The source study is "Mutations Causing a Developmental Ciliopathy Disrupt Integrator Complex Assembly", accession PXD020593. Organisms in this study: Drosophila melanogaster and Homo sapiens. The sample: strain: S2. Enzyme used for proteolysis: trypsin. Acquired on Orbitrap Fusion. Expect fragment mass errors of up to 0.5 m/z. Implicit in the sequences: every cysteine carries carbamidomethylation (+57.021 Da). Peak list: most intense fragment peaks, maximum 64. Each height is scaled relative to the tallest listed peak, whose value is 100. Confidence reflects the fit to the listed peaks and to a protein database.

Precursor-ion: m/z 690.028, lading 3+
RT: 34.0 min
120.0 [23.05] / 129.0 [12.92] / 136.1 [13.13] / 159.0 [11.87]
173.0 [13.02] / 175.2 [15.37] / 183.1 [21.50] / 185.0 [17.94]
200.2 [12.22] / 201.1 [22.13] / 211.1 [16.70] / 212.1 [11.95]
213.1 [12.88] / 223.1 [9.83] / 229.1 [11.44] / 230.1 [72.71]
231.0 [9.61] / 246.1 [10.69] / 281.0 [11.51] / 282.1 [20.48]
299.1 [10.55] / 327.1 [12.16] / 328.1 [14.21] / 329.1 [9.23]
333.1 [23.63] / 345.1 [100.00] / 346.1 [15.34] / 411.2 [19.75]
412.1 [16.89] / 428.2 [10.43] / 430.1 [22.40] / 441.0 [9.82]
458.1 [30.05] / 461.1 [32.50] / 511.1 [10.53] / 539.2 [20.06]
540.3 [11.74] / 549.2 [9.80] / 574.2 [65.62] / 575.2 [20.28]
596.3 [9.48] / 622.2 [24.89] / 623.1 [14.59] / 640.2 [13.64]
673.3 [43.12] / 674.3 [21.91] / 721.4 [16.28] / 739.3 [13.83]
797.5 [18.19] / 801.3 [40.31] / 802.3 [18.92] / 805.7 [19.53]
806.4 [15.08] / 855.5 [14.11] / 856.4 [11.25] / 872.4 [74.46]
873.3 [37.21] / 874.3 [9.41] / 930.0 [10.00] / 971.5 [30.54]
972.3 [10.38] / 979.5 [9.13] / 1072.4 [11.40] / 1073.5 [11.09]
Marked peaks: 175.2 y1 +R; 246.1 y2 +A; 333.1 y3 +S; 461.1 y4 +Q; 574.2 y5 +L; 673.3 y6 +V; 801.3 y7 +Q; 872.4 y8 +A; 971.5 y9 +V; 806.4 y15²⁺; 230.1 b2 +ND; 345.1 b3 +D; 458.1 b4 +I; 739.3 b7 +PIA; 549.2 b10²⁺ +EQT; 441.0 b4-NH3; 430.1 a4; 640.2 a6; 575.2 y5 isotope; 674.3 y6 isotope; 802.3 y7 isotope; 873.3 y8 isotope; 972.3 y9 isotope
Best candidate: NDDIPIAEQTVAQVLQSAR 99%
Modifications: none
Share of listed intensity explained: 56%
Cleavages seen: 13 of 18
Precursor neutral mass: 2067.062 Da
Order not fixed by the main ion series: N1-D2, P5-A7, E8-T10